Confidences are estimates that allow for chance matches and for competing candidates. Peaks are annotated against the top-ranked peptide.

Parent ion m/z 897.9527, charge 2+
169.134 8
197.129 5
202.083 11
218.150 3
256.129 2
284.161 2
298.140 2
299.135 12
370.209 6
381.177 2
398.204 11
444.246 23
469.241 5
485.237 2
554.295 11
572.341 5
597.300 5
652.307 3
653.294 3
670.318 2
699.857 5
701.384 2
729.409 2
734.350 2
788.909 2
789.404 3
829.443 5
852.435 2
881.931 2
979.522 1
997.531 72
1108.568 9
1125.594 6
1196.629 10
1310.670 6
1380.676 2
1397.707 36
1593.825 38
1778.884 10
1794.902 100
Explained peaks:
218.15 → y2 +AK
444.25 → y4 +PE
572.34 → y5 +K
701.38 → y6 +E
829.44 → y8 +GA
997.53 → y10 +PA
1125.59 → y11 +Q
1196.63 → y12 +A
1310.67 → y13 +N
1397.71 → y14 +S
1593.83 → y16 +PV
202.08 → b2 +SN
299.14 → b3 +P
398.20 → b4 +V
485.24 → b5 +S
670.32 → b7 +NA
979.52 → y10-H2O
1108.57 → y11-NH3
554.30 → y11-H2O^2
1380.68 → y14-NH3
788.91 → y16-NH3^2
381.18 → b4-NH3
652.31 → b7-H2O
653.29 → b7-NH3
370.21 → a4
1794.90 → precursor
169.13 → int(PV-CO)
197.13 → int(PV)
284.16 → int(PVS)
298.14 → int(PEA)
469.24 → int(PVSNA)
597.30 → int(PVSNAQ)
789.40 → y16-NH3^2 M+1
Best candidate: SNPVSNAQPAGAEKPEAK
Conf.: 99%
Other candidates: n/a
Calculated monoisotopic mass: 1793.8908 Da
Share of listed intensity explained: 94%
Bonds covered: 12 of 17
Protein: Bifunctional glutamate/proline--tRNA ligase (Eprs1, Q8CGC7)
Position in protein: 885-902
Observed mass: 1793.891 Da
Cleavage: one end was not made by the enzyme
Stretches of unproven order: S1-N2, P9-A10, G11-A12, P15-E16, A17-K18

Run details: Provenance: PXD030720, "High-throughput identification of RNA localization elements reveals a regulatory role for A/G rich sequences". Species sampled: Mus musculus. Conditions of this sample: material: RNA pull-down eluate from differentiated neuronal cell lysate; extract: desthiobiotinylated RNA affinity purification. Enzyme used for proteolysis: trypsin. Source instrument: Q Exactive HF. The software merged each recognised isotope cluster into one peak at charge 1.